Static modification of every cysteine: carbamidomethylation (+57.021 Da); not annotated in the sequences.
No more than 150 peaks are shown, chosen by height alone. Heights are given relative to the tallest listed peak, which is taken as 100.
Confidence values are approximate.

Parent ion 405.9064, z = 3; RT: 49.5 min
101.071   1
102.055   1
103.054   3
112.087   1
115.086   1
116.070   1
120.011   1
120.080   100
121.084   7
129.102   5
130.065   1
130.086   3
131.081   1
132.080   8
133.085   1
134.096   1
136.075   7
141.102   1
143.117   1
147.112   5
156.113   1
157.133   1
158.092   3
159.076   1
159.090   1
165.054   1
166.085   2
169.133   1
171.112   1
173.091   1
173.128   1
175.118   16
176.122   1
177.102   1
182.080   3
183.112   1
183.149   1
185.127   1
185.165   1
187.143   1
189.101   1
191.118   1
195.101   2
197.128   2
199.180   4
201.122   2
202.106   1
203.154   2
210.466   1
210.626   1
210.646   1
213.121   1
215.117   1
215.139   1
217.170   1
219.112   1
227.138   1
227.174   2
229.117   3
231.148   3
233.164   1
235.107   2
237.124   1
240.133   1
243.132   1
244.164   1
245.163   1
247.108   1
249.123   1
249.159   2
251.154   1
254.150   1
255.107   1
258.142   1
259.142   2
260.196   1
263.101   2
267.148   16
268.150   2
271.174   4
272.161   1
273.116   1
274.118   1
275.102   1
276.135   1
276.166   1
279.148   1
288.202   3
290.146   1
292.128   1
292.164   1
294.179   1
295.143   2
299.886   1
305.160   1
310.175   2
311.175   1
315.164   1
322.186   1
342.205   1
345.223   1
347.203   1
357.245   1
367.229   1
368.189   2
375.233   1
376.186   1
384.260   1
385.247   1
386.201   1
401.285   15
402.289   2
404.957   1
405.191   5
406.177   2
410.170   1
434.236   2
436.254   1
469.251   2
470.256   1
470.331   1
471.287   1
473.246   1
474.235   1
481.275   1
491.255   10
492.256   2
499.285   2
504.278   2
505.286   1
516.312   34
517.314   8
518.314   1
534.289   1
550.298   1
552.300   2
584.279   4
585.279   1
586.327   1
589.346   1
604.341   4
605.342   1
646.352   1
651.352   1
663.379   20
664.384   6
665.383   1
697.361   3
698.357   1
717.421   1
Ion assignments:
ion	m/z
immonium R-NH3	112.09
y1-NH3	158.09
y1	175.12
y1 M+1	176.12
y5-H2O++	237.12
y2-NH3	259.14
y2	276.17
b4	315.16
y3	347.20
b5-H2O	368.19
b5	386.20
y4	434.24
a6	471.29
y5-H2O	473.25
b6-H2O	481.28
y5	491.26
y5 M+1	492.26
b6	499.29
y6-H2O	586.33
y6	604.34
y6 M+1	605.34
y7	717.42
What it could be: {"GGLSALLLGSATR": 0.90}
Mods: none
Formula: C52H94N16O17
Intensity explained: 13%
Bonds covered: 9 of 12
Order not shown by the fragments: G1-S4

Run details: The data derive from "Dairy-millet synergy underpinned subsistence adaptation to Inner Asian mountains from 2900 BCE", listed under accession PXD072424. Sample conditions: organism: Homo sapiens; material: dental calculus; extract: EDTA demineralization, FASP tryptic digest. Protease used: trypsin. MS/MS acquired on Q Exactive HF.